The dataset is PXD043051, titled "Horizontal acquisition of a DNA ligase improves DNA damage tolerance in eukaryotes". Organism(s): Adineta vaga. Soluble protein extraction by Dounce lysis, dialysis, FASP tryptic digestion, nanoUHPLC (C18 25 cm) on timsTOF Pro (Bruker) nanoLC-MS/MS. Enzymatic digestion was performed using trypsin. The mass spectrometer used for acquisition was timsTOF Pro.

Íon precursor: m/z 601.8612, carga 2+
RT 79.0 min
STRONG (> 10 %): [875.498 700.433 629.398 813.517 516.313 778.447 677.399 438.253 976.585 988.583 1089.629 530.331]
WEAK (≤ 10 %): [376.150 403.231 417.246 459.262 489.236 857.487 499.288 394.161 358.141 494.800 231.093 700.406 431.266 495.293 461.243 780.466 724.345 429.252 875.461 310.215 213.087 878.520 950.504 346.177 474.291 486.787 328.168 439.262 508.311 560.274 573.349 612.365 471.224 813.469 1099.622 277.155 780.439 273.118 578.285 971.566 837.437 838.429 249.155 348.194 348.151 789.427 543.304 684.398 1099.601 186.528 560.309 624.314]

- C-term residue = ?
  Residue: arginine (R).

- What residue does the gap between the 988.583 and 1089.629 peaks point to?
  The two peaks differ by 101.046; this matches threonine (T), residue mass 101.048.

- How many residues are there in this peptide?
  Length: 10 residues.

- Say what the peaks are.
  417.246 y3 +LER
530.331 y4 +I
677.399 y5 +F
778.447 y6 +T
875.498 y7 +P
438.253 y7(2+)
988.583 y8 +L
494.800 y8(2+)
1089.629 y9 +T
857.487 y7-H2O
429.252 y7-H2O(2+)
971.566 y8-NH3
310.215 b3-H2O
508.311 b5-H2O
328.168 internal-PTF-H2O
346.177 internal-PTF
459.262 internal-LPTF

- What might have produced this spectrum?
  ITLPTFILER
Confidence: 0.99

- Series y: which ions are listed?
  y3, y4, y5, y6, y7, y8 and y9.

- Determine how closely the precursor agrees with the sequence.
  Theoretical m/z 601.8608; mass error +0.7 ppm.